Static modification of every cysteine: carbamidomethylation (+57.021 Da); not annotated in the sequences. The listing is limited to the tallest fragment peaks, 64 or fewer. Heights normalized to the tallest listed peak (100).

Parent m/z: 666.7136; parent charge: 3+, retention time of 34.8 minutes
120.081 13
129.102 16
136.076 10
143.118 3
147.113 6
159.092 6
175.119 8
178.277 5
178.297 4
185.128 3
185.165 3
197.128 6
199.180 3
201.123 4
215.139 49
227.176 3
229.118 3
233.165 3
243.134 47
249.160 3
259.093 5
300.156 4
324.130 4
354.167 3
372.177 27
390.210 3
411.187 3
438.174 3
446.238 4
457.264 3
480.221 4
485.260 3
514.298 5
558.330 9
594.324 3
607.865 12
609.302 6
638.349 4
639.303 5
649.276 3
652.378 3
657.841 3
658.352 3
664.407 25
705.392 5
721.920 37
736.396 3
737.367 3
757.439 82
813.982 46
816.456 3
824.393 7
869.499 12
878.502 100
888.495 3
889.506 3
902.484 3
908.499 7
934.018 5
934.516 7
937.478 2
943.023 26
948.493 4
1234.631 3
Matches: {"LEEIADLVTSVLSSPIRR": "99%"}
Modified residues: none | Elemental formula: C87H152N24O29 | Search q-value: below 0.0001 | Observed mass: 1997.119 Da | Residues whose order the peaks leave open: T9-R17
Peaks accounted for: 175.119 -> y1, 185.128 -> int. IA, 201.123 -> int. VT, 215.139 -> a2, 229.118 -> int. DL, 243.134 -> b2, 259.093 -> int. EE, 300.156 -> int. IAD, 354.167 -> b3-H2O, 372.177 -> b3, 457.264 -> a4, 485.260 -> b4, 558.330 -> y10^2, 607.865 -> y11^2, 664.407 -> y12^2, 721.920 -> y13^2, 757.439 -> y14^2, 813.982 -> y15^2, 869.499 -> y16-H2O^2, 878.502 -> y16^2, 934.018 -> y17-H2O^2, 934.516 -> y17-NH3^2, 943.023 -> y17^2

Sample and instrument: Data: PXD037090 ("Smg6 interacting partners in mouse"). The sample derives from Mus musculus. Experimental condition: material: chromatoid body from testis; genotype: Smg6 germ-cell conditional knockout (Ngn3-Cre); extract: DDX4 immunoprecipitation (chromatoid body isolation). Peptides were produced with trypsin as the protease. The spectra come from LTQ Orbitrap Elite, and fragmentation was by HCD.